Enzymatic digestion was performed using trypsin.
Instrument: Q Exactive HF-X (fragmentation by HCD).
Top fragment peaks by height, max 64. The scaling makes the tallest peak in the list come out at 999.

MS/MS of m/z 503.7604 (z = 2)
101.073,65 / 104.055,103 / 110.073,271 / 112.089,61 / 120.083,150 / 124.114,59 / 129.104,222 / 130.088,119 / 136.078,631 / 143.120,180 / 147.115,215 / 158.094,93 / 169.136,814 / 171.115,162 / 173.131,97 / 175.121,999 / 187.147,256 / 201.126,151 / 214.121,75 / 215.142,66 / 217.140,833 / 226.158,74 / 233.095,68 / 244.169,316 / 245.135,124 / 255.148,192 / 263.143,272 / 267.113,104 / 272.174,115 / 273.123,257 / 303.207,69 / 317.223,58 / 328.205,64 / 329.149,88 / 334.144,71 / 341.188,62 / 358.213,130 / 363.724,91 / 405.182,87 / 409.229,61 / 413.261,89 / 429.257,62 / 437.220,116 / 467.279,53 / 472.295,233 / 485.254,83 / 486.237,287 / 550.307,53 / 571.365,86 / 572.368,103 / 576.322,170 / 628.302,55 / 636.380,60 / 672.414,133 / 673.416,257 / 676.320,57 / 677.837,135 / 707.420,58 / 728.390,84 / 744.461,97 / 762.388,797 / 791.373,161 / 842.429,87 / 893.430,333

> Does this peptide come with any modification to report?
No, none.

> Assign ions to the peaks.
Imm-M = 104.06, Imm-F = 120.08, y1-H2O = 129.10, y1-NH3 = 130.09, y1 = 147.12, a2 = 217.14, y2-H2O = 226.16, y2 = 244.17, b2 = 245.14, int. GEF = 334.14, y3-NH3 = 341.19, y3 = 358.21, int. GEFA = 405.18, y5 = 576.32, y7 = 762.39, y8 = 893.43

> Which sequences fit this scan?
IMGEFANPK
Confidence in the match: 0.99
Other possibilities: -

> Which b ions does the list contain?
b2.

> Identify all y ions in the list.
y1, y2, y3, y5, y7 and y8.

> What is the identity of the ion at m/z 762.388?
The peak at m/z 762.388 comes from y7, that is, the last 7 residues (GEFANPK), charge 1+.

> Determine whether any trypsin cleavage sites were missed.
Missed sites: 0.